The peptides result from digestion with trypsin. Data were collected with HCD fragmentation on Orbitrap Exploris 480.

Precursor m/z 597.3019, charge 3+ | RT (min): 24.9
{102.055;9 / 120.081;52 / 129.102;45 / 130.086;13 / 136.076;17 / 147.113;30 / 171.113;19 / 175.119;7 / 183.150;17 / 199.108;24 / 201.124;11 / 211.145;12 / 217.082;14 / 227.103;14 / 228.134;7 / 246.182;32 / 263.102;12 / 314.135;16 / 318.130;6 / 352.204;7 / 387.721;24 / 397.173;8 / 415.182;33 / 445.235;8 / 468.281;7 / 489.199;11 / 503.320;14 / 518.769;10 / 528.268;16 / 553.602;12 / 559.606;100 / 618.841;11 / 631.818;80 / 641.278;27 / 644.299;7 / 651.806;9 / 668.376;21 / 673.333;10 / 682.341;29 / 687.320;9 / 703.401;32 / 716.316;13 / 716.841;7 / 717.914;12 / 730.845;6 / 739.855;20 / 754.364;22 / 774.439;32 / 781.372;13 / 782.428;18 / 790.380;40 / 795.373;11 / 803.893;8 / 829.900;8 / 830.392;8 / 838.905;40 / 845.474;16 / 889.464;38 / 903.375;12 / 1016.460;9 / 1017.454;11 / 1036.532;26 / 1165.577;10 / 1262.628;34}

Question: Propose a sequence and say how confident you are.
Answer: IPTDTPEFDAAEKEVK
Match confidence: confident

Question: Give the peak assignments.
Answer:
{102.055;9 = E immonium / 120.081;52 = F immonium / 129.102;45 = y1-H2O+ / 130.086;13 = y1-NH3+ / 136.076;17 = unassigned / 147.113;30 = y1+ / 171.113;19 = int. PT-CO / 175.119;7 = unassigned / 183.150;17 = a2+ / 199.108;24 = int. PT / 201.124;11 = unassigned / 211.145;12 = b2+ / 217.082;14 = int. TD / 227.103;14 = int. PE / 228.134;7 = unassigned / 246.182;32 = y2+ / 263.102;12 = int. FD / 314.135;16 = int. PTD / 318.130;6 = int. TDT / 352.204;7 = y6++ / 387.721;24 = y7++ / 397.173;8 = unassigned / 415.182;33 = int. PTDT / 445.235;8 = y8++ / 468.281;7 = unassigned / 489.199;11 = int. PEFD / 503.320;14 = y4+ / 518.769;10 = y9++ / 528.268;16 = b5+ / 553.602;12 = unassigned / 559.606;100 = y15+++ / 618.841;11 = unassigned / 631.818;80 = y11++ / 641.278;27 = int. PTDTPE / 644.299;7 = unassigned / 651.806;9 = unassigned / 668.376;21 = unassigned / 673.333;10 = y12-H2O++ / 682.341;29 = y12++ / 687.320;9 = unassigned / 703.401;32 = y6+ / 716.316;13 = unassigned / 716.841;7 = unassigned / 717.914;12 = unassigned / 730.845;6 = y13-H2O++ / 739.855;20 = y13++ / 754.364;22 = b7+ / 774.439;32 = y7+ / 781.372;13 = y14-H2O++ / 782.428;18 = unassigned / 790.380;40 = y14++ / 795.373;11 = unassigned / 803.893;8 = unassigned / 829.900;8 = y15-H2O++ / 830.392;8 = y15-NH3++ / 838.905;40 = y15++ / 845.474;16 = unassigned / 889.464;38 = y8+ / 903.375;12 = unassigned / 1016.460;9 = b9+ / 1017.454;11 = b9+ iso1 / 1036.532;26 = y9+ / 1165.577;10 = y10+ / 1262.628;34 = y11+}